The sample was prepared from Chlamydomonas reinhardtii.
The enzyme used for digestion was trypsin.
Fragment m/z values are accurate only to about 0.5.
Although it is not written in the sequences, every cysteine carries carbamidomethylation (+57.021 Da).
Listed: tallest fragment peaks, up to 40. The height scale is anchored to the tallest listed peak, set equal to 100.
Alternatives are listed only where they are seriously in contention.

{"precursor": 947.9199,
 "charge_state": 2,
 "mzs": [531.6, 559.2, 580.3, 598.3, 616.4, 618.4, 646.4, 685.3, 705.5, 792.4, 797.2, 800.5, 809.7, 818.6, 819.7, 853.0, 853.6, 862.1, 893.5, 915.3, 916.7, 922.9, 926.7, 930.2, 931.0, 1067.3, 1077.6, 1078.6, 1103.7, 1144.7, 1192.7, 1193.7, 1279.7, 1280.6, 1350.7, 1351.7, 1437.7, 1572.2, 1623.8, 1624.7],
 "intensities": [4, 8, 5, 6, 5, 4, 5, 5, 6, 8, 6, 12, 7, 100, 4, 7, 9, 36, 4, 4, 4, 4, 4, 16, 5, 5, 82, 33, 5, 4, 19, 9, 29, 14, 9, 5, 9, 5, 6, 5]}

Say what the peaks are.
- y5, 618.4
- y6, 705.5
- y7, 792.4
- y8, 893.5
- y10, 1077.6
- y11, 1192.7
- y12, 1279.7
- y13, 1350.7
- y14, 1437.7
- y17 2+, 862.1
- b7, 616.4
- b12, 1103.7
- b17, 1623.8
- y17-H2O 2+, 853.0
- b7-H2O, 598.3
- b8-H2O, 685.3
- b9-H2O, 800.5
- y16 2+ or b9, 818.6
- y10 M+1, 1078.6
- y11 M+1, 1193.7
- y12 M+1, 1280.6
- y13 M+1, 1351.7
- b17 M+1, 1624.7

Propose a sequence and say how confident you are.
* ATSPTSASDPSTSSTNMPR, probability 99%

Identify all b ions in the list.
b7, b12 and b17.

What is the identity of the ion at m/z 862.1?
m/z 862.1 is assigned as y17 2+, that is, the last 17 residues (SPTSASDPSTSSTNMPR), charge 2+.

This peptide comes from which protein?
Phytanoyl-CoA dioxygenase (CHLRE_07g320900v5, A0A2K3DJ17), residues 109 to 127.